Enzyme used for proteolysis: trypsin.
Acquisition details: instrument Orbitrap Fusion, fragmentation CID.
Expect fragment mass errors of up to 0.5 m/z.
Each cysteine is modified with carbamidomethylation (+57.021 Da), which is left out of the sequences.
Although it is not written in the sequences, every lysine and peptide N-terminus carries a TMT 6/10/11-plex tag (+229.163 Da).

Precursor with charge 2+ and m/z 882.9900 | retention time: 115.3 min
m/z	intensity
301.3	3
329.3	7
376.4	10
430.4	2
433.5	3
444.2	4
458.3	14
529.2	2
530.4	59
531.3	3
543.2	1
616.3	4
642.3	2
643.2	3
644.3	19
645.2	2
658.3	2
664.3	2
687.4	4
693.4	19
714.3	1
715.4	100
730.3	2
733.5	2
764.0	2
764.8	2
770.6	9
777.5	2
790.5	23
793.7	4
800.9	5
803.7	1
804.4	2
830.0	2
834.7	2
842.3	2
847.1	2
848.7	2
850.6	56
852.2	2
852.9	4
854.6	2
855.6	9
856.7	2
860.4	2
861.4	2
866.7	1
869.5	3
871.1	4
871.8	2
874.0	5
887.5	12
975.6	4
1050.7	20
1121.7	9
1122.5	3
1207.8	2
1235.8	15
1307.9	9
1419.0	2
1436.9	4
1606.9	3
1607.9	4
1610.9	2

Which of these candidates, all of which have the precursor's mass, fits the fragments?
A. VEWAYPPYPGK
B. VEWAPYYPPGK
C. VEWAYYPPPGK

It is A, VEWAYPPYPGK. b and y ion matches: 17 for A, 14 for B and 14 for C.

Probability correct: 0.99
Annotated peaks: 376.4 = y1; 433.5 = y2; 530.4 = y3; 693.4 = y4; 790.5 = y5; 887.5 = y6; 444.2 = y6^2; 1050.7 = y7; 1121.7 = y8; 1307.9 = y9; 1436.9 = y10; 329.3 = b1; 458.3 = b2; 644.3 = b3; 715.4 = b4; 975.6 = b6; 1235.8 = b8; 869.5 = y6-H2O; 301.3 = a1; 430.4 = a2; 616.3 = a3; 687.4 = a4; 1207.8 = a8; 874.0 = precursor-H2O^2; 531.3 = y3 13C; 645.2 = b3 13C; 1122.5 = y8 13C